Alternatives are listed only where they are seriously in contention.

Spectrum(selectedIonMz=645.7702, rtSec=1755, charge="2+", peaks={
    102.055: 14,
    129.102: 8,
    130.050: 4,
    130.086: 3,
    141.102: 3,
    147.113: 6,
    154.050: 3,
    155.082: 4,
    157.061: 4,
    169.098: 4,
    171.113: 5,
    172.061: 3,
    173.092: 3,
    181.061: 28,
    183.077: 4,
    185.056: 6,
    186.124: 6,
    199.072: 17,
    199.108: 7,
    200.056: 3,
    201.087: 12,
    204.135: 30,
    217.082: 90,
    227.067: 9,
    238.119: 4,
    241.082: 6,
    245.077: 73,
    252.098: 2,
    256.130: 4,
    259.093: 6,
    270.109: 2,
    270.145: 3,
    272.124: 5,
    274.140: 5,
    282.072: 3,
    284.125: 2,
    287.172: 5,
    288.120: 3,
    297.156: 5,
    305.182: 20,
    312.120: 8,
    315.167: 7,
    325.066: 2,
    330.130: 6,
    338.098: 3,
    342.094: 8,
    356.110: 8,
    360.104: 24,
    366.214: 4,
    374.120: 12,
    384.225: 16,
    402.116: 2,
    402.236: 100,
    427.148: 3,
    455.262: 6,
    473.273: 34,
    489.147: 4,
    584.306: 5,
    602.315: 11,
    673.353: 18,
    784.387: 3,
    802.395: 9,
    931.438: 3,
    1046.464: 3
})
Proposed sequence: DEDEEAEAPTGK
ID confidence: 0.99
Theoretical neutral mass: 1289.5259 Da
Residues the ladder does not order: D1-E2
Fragment ions: 147.11: y1; 204.14: y2; 305.18: y3; 402.24: y4; 473.27: y5; 602.32: y6; 673.35: y7; 802.40: y8; 931.44: y9; 1046.46: y10; 245.08: b2; 360.10: b3; 489.15: b4; 129.10: y1-H2O; 130.09: y1-NH3; 186.12: y2-H2O; 287.17: y3-H2O; 384.23: y4-H2O; 455.26: y5-H2O; 584.31: y6-H2O; 784.39: y8-H2O; 227.07: b2-H2O; 342.09: b3-H2O; 217.08: a2; 141.10: int AP-CO; 169.10: int AP; 171.11: int PT-CO; 173.09: int EA-CO; 183.08: int EA-H2O; 199.11: int PT; 201.09: int EA; 238.12: int PTG-H2O; 241.08: int EE-H2O; 256.13: int PTG; 259.09: int EE; 270.15: int APT; 272.12: int AEA; 312.12: int EEA-H2O; 330.13: int EEA; 356.11: int EDE-H2O; 374.12: int EDE; 102.06: imm. E

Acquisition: The biological material was derived from Mus musculus. The sample: material: spleen. Proteolysis was carried out with trypsin. The mass spectrometer used for acquisition was LTQ Orbitrap Velos.